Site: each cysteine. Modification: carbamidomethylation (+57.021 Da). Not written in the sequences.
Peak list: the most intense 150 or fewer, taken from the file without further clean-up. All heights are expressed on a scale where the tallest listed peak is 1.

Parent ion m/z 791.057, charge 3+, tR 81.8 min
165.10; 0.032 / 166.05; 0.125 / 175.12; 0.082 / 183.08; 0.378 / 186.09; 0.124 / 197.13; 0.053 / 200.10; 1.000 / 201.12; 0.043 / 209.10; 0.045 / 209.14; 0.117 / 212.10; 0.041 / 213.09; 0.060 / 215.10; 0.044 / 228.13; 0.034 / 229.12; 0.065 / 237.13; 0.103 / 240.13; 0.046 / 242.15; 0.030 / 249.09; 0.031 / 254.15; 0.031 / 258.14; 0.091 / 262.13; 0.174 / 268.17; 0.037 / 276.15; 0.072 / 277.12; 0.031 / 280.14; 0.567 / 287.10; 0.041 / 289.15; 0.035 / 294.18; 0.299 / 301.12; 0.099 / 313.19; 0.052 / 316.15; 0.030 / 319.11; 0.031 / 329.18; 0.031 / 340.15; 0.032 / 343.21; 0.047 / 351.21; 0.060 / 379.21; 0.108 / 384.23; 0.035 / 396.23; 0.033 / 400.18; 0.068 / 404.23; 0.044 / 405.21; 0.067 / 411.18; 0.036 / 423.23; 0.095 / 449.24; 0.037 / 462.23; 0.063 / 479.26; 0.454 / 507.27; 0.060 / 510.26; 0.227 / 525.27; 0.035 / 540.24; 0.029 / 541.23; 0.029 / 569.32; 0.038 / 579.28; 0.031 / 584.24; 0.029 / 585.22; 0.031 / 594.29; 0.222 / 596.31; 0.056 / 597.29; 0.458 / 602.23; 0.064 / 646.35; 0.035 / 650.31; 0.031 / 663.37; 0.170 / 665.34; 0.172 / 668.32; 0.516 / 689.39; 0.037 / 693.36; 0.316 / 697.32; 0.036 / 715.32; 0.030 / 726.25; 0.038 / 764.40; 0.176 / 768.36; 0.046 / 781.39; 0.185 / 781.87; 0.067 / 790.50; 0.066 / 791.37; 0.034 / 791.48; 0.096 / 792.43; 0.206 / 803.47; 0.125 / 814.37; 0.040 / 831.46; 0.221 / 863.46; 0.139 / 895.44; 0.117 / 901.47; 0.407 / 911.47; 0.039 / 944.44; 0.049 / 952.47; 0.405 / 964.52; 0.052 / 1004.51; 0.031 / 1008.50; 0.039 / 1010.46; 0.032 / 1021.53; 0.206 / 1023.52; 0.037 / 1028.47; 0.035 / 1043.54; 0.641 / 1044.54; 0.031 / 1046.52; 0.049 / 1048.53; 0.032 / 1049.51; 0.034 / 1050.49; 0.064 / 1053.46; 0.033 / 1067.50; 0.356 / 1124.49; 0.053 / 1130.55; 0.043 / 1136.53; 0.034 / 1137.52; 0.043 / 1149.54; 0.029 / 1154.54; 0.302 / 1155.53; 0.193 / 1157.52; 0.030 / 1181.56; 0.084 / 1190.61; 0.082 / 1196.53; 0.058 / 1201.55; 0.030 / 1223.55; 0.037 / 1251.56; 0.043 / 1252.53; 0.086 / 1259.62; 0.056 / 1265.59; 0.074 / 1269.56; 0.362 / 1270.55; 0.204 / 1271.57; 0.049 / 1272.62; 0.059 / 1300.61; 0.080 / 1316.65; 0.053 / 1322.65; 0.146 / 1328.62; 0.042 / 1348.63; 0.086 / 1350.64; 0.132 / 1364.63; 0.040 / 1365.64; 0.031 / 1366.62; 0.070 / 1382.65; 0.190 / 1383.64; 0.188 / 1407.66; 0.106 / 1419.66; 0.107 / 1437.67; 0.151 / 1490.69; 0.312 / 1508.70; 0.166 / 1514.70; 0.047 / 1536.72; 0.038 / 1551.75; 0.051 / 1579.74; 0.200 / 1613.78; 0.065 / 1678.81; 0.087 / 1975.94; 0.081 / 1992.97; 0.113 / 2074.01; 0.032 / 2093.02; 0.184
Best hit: AAHVQRPAPDFCGTAVVDGQFK
Posterior probability: 99%
Also possible: none in contention
Molecular formula: C104H159N31O31S; Theoretical neutral mass: 2370.1539 Da; Intensity explained: 36%; Cleavages seen: 15 of 21; Observed mass: 2370.149 Da; Order not fixed by the main ion series: A1-H3, P7-A8, P9-D10, G19-Q20, F21-K22
Fragment ions:
- y2, 294.18
- y4, 479.26
- y4 2+, 240.13
- y5, 594.29
- y6, 693.36
- y8, 863.46
- y9, 964.52
- y10, 1021.53
- y11, 1181.56
- y12, 1328.62
- y18, 1992.97
- y19 2+, 1046.52
- b3, 280.14
- b4, 379.21
- b5, 507.27
- b6, 663.37
- b8, 831.46
- b10, 1043.54
- b11, 1190.61
- b12, 1350.64
- b13, 1407.66
- b14, 1508.70
- b15, 1579.74
- b16, 1678.81
- y3-H2O, 404.23
- y3-NH3, 405.21
- y4-NH3, 462.23
- y8-H2O 2+, 423.23
- y10-NH3, 1004.51
- y18-NH3, 1975.94
- y19-H2O, 2074.01
- b3-H2O, 262.13
- b14-H2O, 1490.69
- b15-NH3 2+, 781.87
- a4, 351.21
- a8, 803.47
- a12, 1322.65
- a15, 1551.75
- internal-CGT, 319.11
- internal-GTAV, 329.18
- internal-VQR, 384.23
- internal-VDGQ, 400.18
- b10 isotope, 1044.54

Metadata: The sample was obtained from Schistosoma mansoni. Recorded for this sample: material: male head; time: adult, 45 days after mouse infection; sex: male. Proteins were digested with trypsin.